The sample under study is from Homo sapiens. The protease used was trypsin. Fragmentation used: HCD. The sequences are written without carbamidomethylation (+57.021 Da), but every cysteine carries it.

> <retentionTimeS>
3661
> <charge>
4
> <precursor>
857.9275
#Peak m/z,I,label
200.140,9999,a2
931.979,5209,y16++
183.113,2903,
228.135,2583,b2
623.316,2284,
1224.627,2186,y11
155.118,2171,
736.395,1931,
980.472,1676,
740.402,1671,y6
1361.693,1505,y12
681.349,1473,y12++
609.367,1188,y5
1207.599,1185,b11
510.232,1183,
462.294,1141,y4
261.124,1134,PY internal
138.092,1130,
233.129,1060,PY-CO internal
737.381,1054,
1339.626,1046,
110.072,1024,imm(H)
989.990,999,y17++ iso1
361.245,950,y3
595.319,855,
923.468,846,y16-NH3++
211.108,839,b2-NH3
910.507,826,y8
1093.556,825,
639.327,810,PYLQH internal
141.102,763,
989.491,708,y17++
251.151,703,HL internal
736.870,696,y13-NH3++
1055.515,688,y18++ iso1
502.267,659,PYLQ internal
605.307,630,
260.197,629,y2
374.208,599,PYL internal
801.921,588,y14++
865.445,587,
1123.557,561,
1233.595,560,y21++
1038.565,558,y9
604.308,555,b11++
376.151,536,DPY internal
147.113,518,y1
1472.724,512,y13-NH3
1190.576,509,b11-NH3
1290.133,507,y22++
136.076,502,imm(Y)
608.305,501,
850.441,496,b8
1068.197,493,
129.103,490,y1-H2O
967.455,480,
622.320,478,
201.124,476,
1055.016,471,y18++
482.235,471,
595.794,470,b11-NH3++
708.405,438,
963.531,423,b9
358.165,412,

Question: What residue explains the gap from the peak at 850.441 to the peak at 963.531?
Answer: gap=113.090; residue=leucine or isoleucine (L/I); residue mass=113.084

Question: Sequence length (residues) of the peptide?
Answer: Number of residues: 30.

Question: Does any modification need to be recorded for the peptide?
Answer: No, nothing to report.

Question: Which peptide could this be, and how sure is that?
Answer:
- NLGSEVHLIEDLMDPYLQHGEQGIMFTTLK (99%)